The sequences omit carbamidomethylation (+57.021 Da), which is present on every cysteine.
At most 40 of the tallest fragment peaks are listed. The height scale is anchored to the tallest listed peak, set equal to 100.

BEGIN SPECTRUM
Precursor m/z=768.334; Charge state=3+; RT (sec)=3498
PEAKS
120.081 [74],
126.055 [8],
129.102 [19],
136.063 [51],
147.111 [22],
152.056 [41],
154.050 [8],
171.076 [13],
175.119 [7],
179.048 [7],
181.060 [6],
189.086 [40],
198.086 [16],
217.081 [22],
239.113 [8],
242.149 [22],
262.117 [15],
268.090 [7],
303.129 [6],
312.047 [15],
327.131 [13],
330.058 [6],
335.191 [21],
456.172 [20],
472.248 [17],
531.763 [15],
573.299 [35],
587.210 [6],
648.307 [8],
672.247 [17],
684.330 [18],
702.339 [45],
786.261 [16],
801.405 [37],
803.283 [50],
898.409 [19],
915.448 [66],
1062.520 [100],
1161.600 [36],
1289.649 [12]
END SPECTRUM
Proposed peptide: SES(ph)QEEMLQVFNVETHTSK
Confidence: 95%
Chemical formula: C93H148N25O39PS
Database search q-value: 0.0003
Interpreted peaks:
y1	147.111
y3	335.191
y4	472.248
y5	573.299
y6	702.339
y7	801.405
y8	915.448
y9	1062.520
y9++	531.763
y10	1161.600
y11	1289.649
b2	217.081
y1-H2O	129.102
y6-H2O	684.330
b6-H3PO4	672.247
b7-H3PO4	803.283
a2	189.086
TH internal	239.113
LQ internal	242.149
FN internal	262.117
immonium F	120.081

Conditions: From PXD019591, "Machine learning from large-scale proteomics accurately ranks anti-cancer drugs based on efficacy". Origin (species): Homo sapiens. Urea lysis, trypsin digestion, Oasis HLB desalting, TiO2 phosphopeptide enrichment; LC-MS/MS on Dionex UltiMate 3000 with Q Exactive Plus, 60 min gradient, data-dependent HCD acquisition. Conditions of this sample: material: cancer cell line. The protein sample was treated with trypsin for digestion. MS used: Q Exactive Plus.